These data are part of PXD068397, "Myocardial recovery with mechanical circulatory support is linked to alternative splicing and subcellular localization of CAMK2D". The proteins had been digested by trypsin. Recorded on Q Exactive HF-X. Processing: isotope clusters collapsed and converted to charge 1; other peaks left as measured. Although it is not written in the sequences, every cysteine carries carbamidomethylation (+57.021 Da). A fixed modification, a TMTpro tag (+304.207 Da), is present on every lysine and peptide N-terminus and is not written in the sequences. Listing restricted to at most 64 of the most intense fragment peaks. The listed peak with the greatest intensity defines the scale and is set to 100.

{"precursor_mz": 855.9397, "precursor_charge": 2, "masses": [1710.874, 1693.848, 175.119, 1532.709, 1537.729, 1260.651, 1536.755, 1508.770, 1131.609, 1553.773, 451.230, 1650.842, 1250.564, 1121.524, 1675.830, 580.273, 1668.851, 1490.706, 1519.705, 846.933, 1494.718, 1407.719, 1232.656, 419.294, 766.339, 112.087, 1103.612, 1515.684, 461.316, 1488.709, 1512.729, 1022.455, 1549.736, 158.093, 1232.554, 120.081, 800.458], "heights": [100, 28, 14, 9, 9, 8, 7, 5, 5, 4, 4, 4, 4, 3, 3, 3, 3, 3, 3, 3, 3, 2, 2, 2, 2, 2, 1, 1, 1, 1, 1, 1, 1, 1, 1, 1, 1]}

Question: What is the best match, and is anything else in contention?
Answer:
1. REVQQGEEFER (99%)

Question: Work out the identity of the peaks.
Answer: 175.12 y(1) +R, 451.23 y(3) +FE, 580.27 y(4) +E, 766.34 y(6) +GE, 1022.46 y(8) +QQ, 1121.52 y(9) +V, 1250.56 y(10) +E, 461.32 b(1) +R, 1131.61 b(7), 1260.65 b(8) +E, 1407.72 b(9) +F, 1536.76 b(10) +E, 158.09 y(1)-NH3, 1232.55 y(10)-H2O, 800.46 b(4)-NH3, 1103.61 a(7), 1232.66 a(8), 1508.77 a(10), 846.93 prec-H2O++, 1710.87 prec, 112.09 R-NH3 immonium, 120.08 F immonium

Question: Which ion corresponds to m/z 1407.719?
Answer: The peak at m/z 1407.719 is b(9): the first 9 residues (REVQQGEEF), charge 1+.

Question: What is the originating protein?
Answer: Adenylate kinase isoenzyme 1 (AK1, P00568), residues 97 to 107.

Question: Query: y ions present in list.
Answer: y1, y3, y4, y6, y8, y9 and y10.

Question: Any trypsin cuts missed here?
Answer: 1 found, after R1.